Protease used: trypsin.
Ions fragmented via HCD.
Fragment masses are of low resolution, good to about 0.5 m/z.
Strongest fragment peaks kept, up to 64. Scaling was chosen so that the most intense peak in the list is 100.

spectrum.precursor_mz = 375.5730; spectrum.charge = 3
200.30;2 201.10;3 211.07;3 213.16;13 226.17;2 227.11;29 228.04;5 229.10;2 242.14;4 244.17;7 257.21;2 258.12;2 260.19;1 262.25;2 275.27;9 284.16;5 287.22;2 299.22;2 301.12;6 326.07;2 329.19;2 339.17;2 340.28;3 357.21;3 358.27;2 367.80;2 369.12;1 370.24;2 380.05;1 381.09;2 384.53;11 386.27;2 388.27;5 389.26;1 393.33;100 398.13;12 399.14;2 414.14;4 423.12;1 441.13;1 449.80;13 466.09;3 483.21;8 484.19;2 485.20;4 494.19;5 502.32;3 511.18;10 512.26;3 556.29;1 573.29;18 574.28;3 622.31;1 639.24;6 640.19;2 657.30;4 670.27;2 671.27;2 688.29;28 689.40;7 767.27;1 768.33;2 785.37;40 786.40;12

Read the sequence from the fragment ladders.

Precursor m/z 375.5730, charge 3+, neutral mass 1123.697 Da.

Here is the y series, read from the C-terminus and starting from water plus a proton (19.018):
y2 275.27: +256.25 = maybe K/Q + K/Q
y3 388.27: +113.00 = L/I
y4 502.32: +114.05 = N
y5 573.29: +70.97 = A
y6 688.29: +115.00 = D
y7 785.37: +97.08 = P
Last y -> MH+ (whole peptide): 339.33 = an unread stretch

b-ion series, N-terminus onward, starting at 1.007 (a proton):
b2 227.11: +226.10 = possibly E + P, or L/I + L/I (order not shown)
b3 340.28: +113.17 = L/I

Combined: {226.10}LPDANL{256.25}. These steps give only the mass of each gap. L is written for L/I.

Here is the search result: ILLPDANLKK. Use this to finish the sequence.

226.10: IL, 226.168 by calculation
256.25: KK, 256.190 by calculation
Calculated mass 1123.696 Da; observed 1123.697 Da.

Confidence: near certain
Labelled peaks: 275.27 y2 | 388.27 y3 | 502.32 y4 | 573.29 y5 | 287.22 y5²⁺ | 688.29 y6 | 785.37 y7 | 393.33 y7²⁺ | 449.80 y8²⁺ | 227.11 b2 | 340.28 b3 | 370.24 y3-H2O | 485.20 y4-NH3 | 389.26 y3 13C | 574.28 y5 13C | 689.40 y6 13C | 786.40 y7 13C